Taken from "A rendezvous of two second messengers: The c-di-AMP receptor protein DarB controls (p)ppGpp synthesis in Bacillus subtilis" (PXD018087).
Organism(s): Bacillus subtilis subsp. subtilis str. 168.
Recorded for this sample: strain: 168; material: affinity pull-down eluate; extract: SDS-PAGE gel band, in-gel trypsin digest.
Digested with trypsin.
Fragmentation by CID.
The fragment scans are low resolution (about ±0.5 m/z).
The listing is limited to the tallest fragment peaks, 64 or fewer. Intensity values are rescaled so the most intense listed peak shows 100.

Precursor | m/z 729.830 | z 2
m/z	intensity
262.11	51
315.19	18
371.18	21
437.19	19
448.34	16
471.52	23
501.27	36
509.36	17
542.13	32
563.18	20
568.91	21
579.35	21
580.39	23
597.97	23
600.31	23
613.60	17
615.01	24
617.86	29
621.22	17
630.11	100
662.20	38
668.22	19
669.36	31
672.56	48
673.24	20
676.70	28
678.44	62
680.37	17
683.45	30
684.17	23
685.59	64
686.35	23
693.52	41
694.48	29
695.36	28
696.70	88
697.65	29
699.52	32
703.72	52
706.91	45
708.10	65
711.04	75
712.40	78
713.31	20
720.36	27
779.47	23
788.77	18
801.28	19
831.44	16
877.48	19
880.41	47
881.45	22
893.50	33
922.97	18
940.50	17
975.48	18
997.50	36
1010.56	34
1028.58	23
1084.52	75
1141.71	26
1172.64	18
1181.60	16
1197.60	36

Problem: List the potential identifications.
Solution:
1) NM[+15.9949]IGFTTESAESR | high, 99%

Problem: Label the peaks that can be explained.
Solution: [(262.11, "b2 or y2"), (579.35, "b5"), (678.44, "y6"), (680.37, "b6"), (779.47, "y7"), (880.41, "y8"), (881.45, "y8 iso1"), (997.50, "b9"), (1084.52, "y10"), (1197.60, "y11")]

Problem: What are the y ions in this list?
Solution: y6, y7, y8, y10 and y11.

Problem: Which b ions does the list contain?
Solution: b5, b6 and b9.

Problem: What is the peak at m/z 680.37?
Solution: Identity of m/z 680.37: b6 - the first 6 residues (NMIGFT), charge 1+.

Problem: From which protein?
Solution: 2-oxoglutarate dehydrogenase E1 component (odhA, P23129), residues 396 to 408.